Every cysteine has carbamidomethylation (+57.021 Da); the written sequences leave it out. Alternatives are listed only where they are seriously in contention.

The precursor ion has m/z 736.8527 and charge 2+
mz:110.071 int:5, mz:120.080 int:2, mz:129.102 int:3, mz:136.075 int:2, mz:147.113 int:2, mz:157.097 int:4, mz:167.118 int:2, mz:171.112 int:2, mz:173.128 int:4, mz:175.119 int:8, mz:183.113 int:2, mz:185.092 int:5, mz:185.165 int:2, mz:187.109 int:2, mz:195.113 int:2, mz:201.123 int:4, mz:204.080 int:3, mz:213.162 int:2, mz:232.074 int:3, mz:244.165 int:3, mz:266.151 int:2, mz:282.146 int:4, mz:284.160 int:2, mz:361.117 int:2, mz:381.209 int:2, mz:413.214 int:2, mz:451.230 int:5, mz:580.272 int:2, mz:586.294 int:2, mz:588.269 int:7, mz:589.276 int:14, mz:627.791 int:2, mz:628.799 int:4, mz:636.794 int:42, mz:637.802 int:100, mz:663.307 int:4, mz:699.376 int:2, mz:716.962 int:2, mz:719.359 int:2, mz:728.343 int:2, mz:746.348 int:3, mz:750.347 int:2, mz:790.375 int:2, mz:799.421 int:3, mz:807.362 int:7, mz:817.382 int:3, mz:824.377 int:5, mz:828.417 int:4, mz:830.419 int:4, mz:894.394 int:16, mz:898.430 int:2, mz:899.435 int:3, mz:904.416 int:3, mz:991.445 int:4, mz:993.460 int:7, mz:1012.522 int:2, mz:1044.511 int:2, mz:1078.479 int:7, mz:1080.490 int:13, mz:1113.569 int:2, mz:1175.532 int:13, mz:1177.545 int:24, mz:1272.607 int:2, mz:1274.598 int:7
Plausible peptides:
1) LSPPSSSASSFSYR (0.99)
Modified residues: none; Elemental formula: C64H97N17O23; Theoretical neutral mass: 1471.6943 Da; Precursor error: -2.4 ppm; Intensity explained: 28%; Bonds covered: 8 of 13; Order taken from the database: L1-S2, S9-Y13
Fragment ions:
636.794: y12++
1175.532: y11
175.119: y1
588.269: y11++
1078.479: y10
991.445: y9
173.128: a2
201.123: b2
282.146: internal SPP
904.416: y8
817.382: y7
746.348: y6
627.791: y12-H2O++
136.075: Y immonium
120.080: F immonium
728.343: precursor-NH3++
183.113: b2-H2O

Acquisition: Origin (species): Bos taurus. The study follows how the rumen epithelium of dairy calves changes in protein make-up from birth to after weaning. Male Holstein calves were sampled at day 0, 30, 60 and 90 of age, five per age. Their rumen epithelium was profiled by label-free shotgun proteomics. Sample details: strain: Holstein; material: rumen epithelium. Proteins were cut into peptides with trypsin. Mass spectrometer Q Exactive HF, fragmentation HCD.